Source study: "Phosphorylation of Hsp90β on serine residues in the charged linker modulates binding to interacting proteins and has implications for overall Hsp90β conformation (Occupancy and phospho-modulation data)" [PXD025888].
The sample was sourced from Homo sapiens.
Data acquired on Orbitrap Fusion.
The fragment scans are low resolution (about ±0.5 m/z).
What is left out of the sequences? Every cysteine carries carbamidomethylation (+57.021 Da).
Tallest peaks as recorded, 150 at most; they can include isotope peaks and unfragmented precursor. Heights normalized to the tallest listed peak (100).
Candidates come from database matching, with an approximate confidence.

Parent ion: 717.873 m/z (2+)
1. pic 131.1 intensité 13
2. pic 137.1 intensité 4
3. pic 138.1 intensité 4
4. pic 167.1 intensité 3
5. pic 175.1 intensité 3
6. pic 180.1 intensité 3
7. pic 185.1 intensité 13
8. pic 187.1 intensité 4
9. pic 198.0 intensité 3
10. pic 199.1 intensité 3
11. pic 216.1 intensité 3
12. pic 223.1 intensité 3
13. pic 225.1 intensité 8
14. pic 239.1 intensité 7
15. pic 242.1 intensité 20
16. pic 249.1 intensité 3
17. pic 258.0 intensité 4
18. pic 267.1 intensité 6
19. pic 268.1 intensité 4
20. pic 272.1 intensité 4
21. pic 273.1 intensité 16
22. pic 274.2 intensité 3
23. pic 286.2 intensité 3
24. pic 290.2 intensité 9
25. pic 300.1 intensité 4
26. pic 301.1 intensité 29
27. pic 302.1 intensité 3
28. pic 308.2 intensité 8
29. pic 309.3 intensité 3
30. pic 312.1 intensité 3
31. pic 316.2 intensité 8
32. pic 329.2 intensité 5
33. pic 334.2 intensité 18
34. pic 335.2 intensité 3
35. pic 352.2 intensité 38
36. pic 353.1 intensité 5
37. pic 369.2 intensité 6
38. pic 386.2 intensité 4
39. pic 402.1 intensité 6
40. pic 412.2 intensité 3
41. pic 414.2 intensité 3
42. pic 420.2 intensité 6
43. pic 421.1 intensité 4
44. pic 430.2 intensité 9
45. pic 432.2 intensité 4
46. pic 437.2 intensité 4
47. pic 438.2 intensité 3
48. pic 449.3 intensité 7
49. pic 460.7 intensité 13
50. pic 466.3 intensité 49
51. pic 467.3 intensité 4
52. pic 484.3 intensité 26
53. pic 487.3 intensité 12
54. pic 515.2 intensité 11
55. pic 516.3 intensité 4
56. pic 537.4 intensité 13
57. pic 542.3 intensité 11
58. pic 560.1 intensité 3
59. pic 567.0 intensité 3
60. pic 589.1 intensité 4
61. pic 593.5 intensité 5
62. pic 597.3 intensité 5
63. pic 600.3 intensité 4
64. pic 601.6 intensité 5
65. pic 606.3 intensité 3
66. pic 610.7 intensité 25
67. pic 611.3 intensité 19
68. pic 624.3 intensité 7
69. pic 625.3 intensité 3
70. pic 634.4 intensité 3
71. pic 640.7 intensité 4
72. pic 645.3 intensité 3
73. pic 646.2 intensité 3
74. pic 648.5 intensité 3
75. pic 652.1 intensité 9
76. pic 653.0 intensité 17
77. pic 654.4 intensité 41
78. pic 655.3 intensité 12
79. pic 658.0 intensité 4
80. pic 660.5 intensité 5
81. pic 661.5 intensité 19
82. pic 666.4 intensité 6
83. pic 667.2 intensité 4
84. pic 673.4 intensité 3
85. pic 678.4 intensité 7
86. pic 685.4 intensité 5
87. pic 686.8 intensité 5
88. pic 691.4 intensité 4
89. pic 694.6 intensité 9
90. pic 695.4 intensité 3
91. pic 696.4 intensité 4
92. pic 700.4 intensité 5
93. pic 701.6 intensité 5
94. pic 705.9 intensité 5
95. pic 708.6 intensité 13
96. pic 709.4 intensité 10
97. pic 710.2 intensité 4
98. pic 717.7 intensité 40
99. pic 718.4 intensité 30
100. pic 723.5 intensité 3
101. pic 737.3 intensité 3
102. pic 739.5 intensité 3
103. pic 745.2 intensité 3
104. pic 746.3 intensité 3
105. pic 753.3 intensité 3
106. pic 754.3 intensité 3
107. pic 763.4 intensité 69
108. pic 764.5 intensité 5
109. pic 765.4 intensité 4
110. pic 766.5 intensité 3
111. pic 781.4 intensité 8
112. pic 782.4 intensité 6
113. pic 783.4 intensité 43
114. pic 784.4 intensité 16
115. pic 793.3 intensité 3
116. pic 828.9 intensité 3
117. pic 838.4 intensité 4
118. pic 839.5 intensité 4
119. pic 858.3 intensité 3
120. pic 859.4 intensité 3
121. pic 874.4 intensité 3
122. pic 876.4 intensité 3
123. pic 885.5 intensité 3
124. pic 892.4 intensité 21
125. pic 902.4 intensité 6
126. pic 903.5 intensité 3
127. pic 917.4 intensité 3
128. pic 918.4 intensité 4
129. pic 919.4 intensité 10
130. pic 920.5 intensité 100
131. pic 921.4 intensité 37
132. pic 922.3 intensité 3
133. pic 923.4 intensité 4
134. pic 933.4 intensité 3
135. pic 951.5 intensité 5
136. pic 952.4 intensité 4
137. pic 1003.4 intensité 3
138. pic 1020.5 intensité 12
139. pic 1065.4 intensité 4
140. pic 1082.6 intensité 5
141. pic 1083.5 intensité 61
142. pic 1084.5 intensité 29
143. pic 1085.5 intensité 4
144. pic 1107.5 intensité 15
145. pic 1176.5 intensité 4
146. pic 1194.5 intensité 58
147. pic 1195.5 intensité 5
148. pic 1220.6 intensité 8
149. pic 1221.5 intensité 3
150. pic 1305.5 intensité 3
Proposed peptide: LTHYHEGLPTTR(+10) (99%)
Calculated mass: 1433.7291 Da | Bond coverage: 10 of 11 | Source protein: Procollagen-lysine,2-oxoglutarate 5-dioxygenase 1 (PLOD1, Q02809) | Position in protein: 704-715 | Taxon: Homo sapiens
Matched peaks:
y1 185.1
y2 286.2
y4 484.3
y5 597.3
y6 654.4
y7 783.4
y8 920.5
y8²⁺ 460.7
y9 1083.5
y9²⁺ 542.3
y10 1220.6
y10²⁺ 610.7
y11²⁺ 661.5
b3 352.2
b4 515.2
b6 781.4
b7 838.4
b8 951.5
y3-H2O 369.2
y4-H2O 466.3
y8-H2O 902.4
b3-H2O 334.2
b5-H2O 634.4
b6-H2O 763.4
b8-H2O 933.4
a2 187.1
a4 487.3
a5 624.3
b3 isotope 353.1
b4 isotope 516.3
y6 isotope 655.3
b6-H2O isotope 764.5
y7 isotope 784.4
y8 isotope 921.4
y9 isotope 1084.5
y10 isotope 1221.5